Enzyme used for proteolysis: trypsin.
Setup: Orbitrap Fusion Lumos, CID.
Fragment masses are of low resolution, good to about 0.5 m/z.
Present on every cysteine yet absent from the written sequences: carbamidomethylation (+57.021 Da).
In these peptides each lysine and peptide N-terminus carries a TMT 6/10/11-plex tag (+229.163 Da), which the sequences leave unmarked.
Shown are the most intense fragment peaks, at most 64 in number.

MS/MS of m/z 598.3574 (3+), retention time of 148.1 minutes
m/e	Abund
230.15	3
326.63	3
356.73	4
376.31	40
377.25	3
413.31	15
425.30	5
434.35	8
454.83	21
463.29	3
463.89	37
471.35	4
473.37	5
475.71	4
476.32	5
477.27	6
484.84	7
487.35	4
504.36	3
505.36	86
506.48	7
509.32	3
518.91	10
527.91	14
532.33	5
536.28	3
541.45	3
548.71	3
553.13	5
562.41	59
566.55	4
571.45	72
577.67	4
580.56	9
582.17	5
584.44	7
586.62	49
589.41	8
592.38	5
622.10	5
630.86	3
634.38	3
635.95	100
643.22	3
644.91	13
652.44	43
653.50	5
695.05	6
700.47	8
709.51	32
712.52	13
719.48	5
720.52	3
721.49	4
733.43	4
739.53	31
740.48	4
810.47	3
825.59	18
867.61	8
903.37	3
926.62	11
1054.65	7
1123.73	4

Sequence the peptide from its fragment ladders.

The precursor sits at m/z 598.3574 with charge 3+, so the neutral mass is 1792.050 Da.

The y ladder begins at 19.018 (water plus a proton) and is read from the C-terminus:
y1 376.31: +357.29 = K(+229.16)
y2 505.36: +129.05 = E
y3 652.44: +147.08 = F
y4 739.53: +87.09 = S
y5 867.61: +128.08 = Q
Delta mass, final y ion to intact peptide (MH+): 925.45 = residues left unassigned

b ladder, read from the N-terminal end, beginning with a proton (1.007):
b2 471.35: +470.34 = perhaps L/I + Q, after taking off the terminal +229.16 (order unknown)
b3 584.44: +113.09 = L/I
b4 712.52: +128.08 = Q
b5 825.59: +113.07 = L/I
b6 926.62: +101.03 = T
b7 1054.65: +128.03 = Q

Partial sequence: (470.34 Da)LQLTQSFEK. Any L could be I.

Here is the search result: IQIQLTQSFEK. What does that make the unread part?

470.34 = (tmt)-IQ (calculated 470.306)
Its calculated mass is 1792.050 Da, and the precursor gives 1792.050.

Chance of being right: 99%
Explained peaks: 635.95 = b9-H2O 2+, 505.36 = y2, 571.45 = b8 2+, 562.41 = b8-H2O 2+, 652.44 = y3, 376.31 = y1, 463.89 = b6 2+, 709.51 = b10 2+, 739.53 = y4, 454.83 = b6-H2O 2+, 825.59 = b5, 413.31 = b5 2+, 527.91 = b7 2+, 712.52 = b4, 644.91 = b9 2+, 926.62 = b6, 518.91 = b7-H2O 2+, 867.61 = y5, 434.35 = y5 2+, 700.47 = b10-H2O 2+, 484.84 = y6 2+, 1054.65 = b7, 506.48 = y2 isotope, 584.44 = b3, 653.50 = y3 isotope, 1123.73 = b8-H2O, 721.49 = y4-H2O, 471.35 = b2, 740.48 = y4 isotope, 487.35 = y2-H2O, 634.38 = y3-H2O, 541.45 = y7 2+, 377.25 = y1 isotope